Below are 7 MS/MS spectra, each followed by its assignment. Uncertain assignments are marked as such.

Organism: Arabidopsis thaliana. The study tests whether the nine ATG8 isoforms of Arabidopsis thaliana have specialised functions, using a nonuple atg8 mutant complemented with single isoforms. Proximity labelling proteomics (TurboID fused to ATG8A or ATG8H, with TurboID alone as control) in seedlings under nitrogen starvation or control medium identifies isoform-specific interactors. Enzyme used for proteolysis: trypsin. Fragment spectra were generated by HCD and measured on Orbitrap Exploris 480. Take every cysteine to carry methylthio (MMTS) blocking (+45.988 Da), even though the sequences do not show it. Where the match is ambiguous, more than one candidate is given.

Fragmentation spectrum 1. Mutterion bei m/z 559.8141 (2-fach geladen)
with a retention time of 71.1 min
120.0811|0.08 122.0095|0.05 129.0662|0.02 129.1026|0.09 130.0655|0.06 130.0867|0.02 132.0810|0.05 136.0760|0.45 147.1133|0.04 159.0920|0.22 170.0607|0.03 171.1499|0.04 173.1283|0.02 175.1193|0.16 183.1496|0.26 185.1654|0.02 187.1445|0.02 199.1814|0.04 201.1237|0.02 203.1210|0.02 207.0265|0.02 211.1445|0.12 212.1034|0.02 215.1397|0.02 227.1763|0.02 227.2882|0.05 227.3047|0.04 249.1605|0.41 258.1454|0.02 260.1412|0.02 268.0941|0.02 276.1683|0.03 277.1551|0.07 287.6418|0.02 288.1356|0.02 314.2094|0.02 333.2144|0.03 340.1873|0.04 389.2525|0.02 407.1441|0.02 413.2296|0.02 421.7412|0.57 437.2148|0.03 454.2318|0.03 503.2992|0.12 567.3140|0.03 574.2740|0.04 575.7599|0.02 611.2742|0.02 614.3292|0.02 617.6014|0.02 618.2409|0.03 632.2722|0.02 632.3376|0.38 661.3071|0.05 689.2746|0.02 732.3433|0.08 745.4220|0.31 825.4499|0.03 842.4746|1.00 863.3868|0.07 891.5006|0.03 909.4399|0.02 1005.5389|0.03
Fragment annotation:
175.1193 y1 +R
276.1683 y2 +T
389.2525 y3 +I
503.2992 y4 +N
632.3376 y5 +E
745.4220 y6 +L
842.4746 y7 +P
421.7412 y7^2
1005.5389 y8 +Y
277.1551 b2 +IY
614.3292 y5-H2O
413.2296 y7-NH3^2
825.4499 b7-H2O
249.1605 a2
183.1496 int(PL-CO)
187.1445 int(IT-CO)
211.1445 int(PL)
215.1397 int(IT)
340.1873 int(PLE)
454.2318 int(PLEN)
567.3140 int(PLENI)
136.0760 immonium Y
Suggested sequence: IYPLENITR (0.99)
Share of listed intensity explained: 72% | Cleavages seen: 8 of 8

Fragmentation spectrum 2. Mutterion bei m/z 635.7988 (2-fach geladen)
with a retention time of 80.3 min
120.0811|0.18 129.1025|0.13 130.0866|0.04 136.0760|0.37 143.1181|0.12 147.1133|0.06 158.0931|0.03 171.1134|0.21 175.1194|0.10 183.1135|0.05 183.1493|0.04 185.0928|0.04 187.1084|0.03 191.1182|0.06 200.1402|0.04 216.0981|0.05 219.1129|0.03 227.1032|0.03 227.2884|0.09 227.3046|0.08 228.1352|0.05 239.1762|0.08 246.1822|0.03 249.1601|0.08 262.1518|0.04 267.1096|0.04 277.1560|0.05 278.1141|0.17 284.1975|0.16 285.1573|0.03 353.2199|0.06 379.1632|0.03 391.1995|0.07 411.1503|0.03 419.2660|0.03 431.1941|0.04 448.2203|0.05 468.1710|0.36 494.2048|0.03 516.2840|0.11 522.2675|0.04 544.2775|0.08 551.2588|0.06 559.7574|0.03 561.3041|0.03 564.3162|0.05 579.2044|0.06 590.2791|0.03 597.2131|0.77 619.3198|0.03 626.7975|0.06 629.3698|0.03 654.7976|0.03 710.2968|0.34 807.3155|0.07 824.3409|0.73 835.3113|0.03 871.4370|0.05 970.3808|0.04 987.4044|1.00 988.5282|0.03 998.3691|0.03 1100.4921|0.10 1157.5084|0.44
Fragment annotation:
175.1194 y1 +R
262.1518 y2 +S
411.1503 y3 +C
468.1710 y4 +G
597.2131 y5 +E
710.2968 y6 +I
824.3409 y7 +N
987.4044 y8 +Y
494.2048 y8^2
1100.4921 y9 +I
1157.5084 y10 +G
171.1134 b2 +IG
284.1975 b3 +I
561.3041 b5 +YN
158.0931 y1-NH3
579.2044 y5-H2O
807.3155 y7-NH3
970.3808 y8-NH3
544.2775 b5-NH3
143.1181 a2
626.7975 parent-H2O^2
200.1402 int(NI-CO)
228.1352 int(NI)
249.1601 int(IY-CO)
277.1560 int(IY)
278.1141 int(YN)
391.1995 int(IYN)
448.2203 int(GIYN)
136.0760 immonium Y
Suggested sequence: IGIYNIEGCSR (0.99)
Share of listed intensity explained: 76% | Cleavages seen: 10 of 10

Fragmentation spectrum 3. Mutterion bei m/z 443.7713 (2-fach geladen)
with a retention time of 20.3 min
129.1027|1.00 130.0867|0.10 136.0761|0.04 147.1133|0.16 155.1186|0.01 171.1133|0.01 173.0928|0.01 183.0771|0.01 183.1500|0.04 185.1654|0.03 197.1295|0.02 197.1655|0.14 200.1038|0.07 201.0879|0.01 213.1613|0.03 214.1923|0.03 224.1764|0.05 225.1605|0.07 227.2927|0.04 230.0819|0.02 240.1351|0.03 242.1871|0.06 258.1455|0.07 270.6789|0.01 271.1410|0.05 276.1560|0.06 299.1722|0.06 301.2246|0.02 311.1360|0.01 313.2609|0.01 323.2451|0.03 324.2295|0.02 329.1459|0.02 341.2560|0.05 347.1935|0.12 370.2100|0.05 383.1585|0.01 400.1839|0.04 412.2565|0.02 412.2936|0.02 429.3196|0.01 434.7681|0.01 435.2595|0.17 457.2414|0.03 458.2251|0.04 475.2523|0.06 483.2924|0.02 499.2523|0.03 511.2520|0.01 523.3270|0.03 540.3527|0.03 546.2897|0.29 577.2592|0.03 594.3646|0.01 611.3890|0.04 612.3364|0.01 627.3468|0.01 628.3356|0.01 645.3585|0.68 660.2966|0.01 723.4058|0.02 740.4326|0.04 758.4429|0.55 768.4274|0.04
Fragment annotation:
147.1133 y1 +K
276.1560 y2 +E
347.1935 y3 +A
475.2523 y4 +Q
546.2897 y5 +A
645.3585 y6 +V
758.4429 y7 +L
242.1871 b2 +KL
341.2560 b3 +V
412.2936 b4 +A
540.3527 b5 +Q
270.6789 b5^2
611.3890 b6 +A
740.4326 b7 +E
129.1027 y1-H2O
130.0867 y1-NH3
258.1455 y2-H2O
457.2414 y4-H2O
458.2251 y4-NH3
627.3468 y6-H2O
628.3356 y6-NH3
224.1764 b2-H2O
225.1605 b2-NH3
323.2451 b3-H2O
324.2295 b3-NH3
523.3270 b5-NH3
594.3646 b6-NH3
723.4058 b7-NH3
214.1923 a2
313.2609 a3
434.7681 parent-H2O^2
435.2595 parent-NH3^2
171.1133 int(VA)
173.0928 int(AE-CO)
183.0771 int(AE-H2O)
185.1654 int(LV-CO)
200.1038 int(AQ)
201.0879 int(AE)
213.1613 int(LV)
271.1410 int(AQA)
299.1722 int(VAQ)
311.1360 int(QAE-H2O)
329.1459 int(QAE)
370.2100 int(VAQA)
400.1839 int(AQAE)
412.2565 int(LVAQ)
Suggested sequence: KLVAQAEK (0.99)
Share of listed intensity explained: 89% | Cleavages seen: 7 of 7

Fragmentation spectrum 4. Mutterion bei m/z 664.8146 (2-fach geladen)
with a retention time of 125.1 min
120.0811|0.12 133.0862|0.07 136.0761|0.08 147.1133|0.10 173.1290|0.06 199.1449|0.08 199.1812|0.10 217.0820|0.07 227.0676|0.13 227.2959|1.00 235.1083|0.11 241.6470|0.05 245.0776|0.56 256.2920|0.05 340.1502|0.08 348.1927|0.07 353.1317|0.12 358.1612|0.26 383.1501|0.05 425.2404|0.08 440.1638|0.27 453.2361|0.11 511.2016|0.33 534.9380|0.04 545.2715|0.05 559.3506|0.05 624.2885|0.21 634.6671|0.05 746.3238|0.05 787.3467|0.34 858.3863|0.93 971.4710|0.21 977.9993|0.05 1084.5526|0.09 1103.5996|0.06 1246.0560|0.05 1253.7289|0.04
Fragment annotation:
147.1133 y1 +K
353.1317 y3 +GC
440.1638 y4 +S
511.2016 y5 +A
624.2885 y6 +L
787.3467 y7 +Y
858.3863 y8 +A
971.4710 y9 +I
1084.5526 y10 +L
245.0776 b2 +ED
358.1612 b3 +L
227.0676 b2-H2O
340.1502 b3-H2O
453.2361 b4-H2O
217.0820 a2
235.1083 int(AY)
348.1927 int(IAY)
136.0761 immonium Y
Suggested sequence: EDLIAYLASGCK (0.99)
Share of listed intensity explained: 66% | Cleavages seen: 9 of 11

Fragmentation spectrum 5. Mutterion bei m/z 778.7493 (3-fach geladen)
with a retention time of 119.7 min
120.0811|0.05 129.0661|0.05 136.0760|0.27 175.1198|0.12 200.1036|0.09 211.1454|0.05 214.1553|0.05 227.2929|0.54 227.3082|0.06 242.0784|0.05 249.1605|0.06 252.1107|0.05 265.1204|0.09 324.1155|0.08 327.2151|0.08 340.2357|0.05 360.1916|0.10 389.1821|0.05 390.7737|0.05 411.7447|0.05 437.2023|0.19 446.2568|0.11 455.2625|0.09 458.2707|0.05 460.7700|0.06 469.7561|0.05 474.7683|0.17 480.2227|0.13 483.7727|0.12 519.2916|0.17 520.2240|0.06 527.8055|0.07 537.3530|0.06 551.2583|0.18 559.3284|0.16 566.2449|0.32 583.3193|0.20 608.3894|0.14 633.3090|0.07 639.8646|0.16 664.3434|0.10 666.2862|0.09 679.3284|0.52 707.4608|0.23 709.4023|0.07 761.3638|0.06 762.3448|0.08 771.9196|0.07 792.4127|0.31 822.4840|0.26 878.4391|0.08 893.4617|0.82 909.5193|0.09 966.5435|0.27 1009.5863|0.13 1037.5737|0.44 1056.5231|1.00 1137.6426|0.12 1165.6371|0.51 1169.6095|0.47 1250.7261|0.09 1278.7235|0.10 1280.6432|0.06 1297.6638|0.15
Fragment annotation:
175.1198 y1 +R
324.1155 y2 +C
437.2023 y3 +L
566.2449 y4 +E
679.3284 y5 +L
792.4127 y6 +I
893.4617 y7 +T
1056.5231 y8 +Y
1169.6095 y9 +L
1297.6638 y10 +Q
327.2151 b3 +IGR
537.3530 b5 +PI
608.3894 b6 +A
707.4608 b7 +V
822.4840 b8 +D
411.7447 b8^2
909.5193 b9 +S
455.2625 b9^2
966.5435 b10 +G
483.7727 b10^2
1037.5737 b11 +A
519.2916 b11^2
1165.6371 b12 +Q
583.3193 b12^2
1278.7235 b13 +L
639.8646 b13^2
771.9196 b15^2 +YT
1280.6432 y10-NH3
446.2568 b9-H2O^2
474.7683 b10-H2O^2
1009.5863 a11
1137.6426 a12
1250.7261 a13
129.0661 int(GA)
200.1036 int(AQ)
211.1454 int(PI)
265.1204 int(YT)
136.0760 immonium Y
Suggested sequence: IGRPIAVDSGAQLYTILELCR (0.99)
Share of listed intensity explained: 77% | Cleavages seen: 17 of 20 | Protein: Phragmoplastin DRP1C (DRP1C, Q8LF21)

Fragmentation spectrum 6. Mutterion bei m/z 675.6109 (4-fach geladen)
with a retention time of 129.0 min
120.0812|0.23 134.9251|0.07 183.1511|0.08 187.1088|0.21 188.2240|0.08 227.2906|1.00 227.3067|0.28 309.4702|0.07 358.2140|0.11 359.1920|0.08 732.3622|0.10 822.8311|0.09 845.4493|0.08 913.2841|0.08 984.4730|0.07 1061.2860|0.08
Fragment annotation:
187.1088 y2 +AP
359.1920 b4
732.3622 b7 +MEL
845.4493 b8 +L
358.2140 int(PLF)
120.0812 immonium F
Suggested sequence: SGTIMELLAEDGKPVSVDTPLFVIAP (0.60)

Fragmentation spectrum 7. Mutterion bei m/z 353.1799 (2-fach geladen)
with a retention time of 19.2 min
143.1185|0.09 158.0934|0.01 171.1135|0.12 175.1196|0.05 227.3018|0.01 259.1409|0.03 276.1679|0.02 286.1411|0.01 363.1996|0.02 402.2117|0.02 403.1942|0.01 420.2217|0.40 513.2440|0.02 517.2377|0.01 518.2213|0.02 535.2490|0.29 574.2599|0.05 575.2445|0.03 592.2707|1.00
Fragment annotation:
175.1196 y1 +R
276.1679 y2 +T
363.1996 y3 +S
420.2217 y4 +G
535.2490 y5 +D
592.2707 y6 +G
171.1135 b2 +LG
286.1411 b3 +D
158.0934 y1-NH3
259.1409 y2-NH3
402.2117 y4-H2O
403.1942 y4-NH3
517.2377 y5-H2O
518.2213 y5-NH3
574.2599 y6-H2O
575.2445 y6-NH3
143.1185 a2
Suggested sequence: LGDGSTR (0.99)
Share of listed intensity explained: 99% | Cleavages seen: 6 of 6